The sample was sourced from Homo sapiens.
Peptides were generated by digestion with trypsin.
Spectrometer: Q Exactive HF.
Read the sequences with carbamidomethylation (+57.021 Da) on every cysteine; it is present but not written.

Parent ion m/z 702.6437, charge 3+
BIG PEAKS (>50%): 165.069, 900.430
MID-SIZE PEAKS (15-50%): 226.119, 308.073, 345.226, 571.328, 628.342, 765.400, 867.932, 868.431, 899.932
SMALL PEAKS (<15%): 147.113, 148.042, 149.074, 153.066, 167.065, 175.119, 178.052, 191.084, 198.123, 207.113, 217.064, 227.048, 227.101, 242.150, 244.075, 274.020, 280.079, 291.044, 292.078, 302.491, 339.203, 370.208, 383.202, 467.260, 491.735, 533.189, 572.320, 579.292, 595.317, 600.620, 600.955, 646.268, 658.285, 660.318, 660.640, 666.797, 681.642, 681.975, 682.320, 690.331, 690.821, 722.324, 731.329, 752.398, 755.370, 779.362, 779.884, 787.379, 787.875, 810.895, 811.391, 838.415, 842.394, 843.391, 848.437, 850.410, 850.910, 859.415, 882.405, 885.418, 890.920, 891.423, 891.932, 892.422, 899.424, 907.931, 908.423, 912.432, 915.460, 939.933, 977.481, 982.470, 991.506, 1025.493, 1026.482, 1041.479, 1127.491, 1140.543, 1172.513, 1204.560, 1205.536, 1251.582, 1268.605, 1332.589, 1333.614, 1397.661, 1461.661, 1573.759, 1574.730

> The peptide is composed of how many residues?
Peptide length = 17 residues.

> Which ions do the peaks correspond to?
- y(1) +R, 175.119
- y(3) +GL, 345.226
- y(5) +PE, 571.328
- y(6) +G, 628.342
- y(7) +H, 765.400
- y(7)^2, 383.202
- y(8) +M(ox), 912.432
- y(9) +E, 1041.479
- y(10) +Y, 1204.560
- y(11) +Q, 1332.589
- y(11)^2, 666.797
- y(13) +LQ, 1573.759
- y(13)^2, 787.379
- y(15)^2 +PQ, 899.932
- b(2) +M(ox)C, 308.073
- b(4) +PQ, 533.189
- b(5) +L, 646.268
- y(8)-CH4SO, 848.437
- y(9)-CH4SO, 977.481
- y(10)-CH4SO, 1140.543
- y(11)-CH4SO, 1268.605
- y(11)-NH3^2, 658.285
- y(12)-NH3^2, 722.324
- y(14)-H2O^2, 842.394
- y(15)-CH4SO^2, 867.932
- y(15)-H2O^2, 890.920
- y(15)-NH3^2, 891.423
- b(2)-CH4SO, 244.075
- a(2), 280.079
- int(PQL), 339.203
- int(QLQ), 370.208
- int(PQLQ), 467.260
- int(PQLQQ), 595.317
- y(13)^2 M+1, 787.875
- y(15)-CH4SO^2 M+1, 868.431
- y(15)-NH3^2 M+1, 891.932
- y(15)^2 M+1, 900.430

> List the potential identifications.
M(ox)CPQLQQYEM(ox)HGPEGLR
Match confidence: 0.99

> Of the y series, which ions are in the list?
y1, y3, y5, y6, y7, y8, y9, y10, y11, y13 and y15.

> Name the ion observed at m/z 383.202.
m/z 383.202 is identified as y(7)^2, representing the last 7 residues (HGPEGLR), charge 2+.

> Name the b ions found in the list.
b2, b4 and b5.

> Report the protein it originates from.
Alpha-2-macroglobulin (A2M, P01023), residues 688 to 704.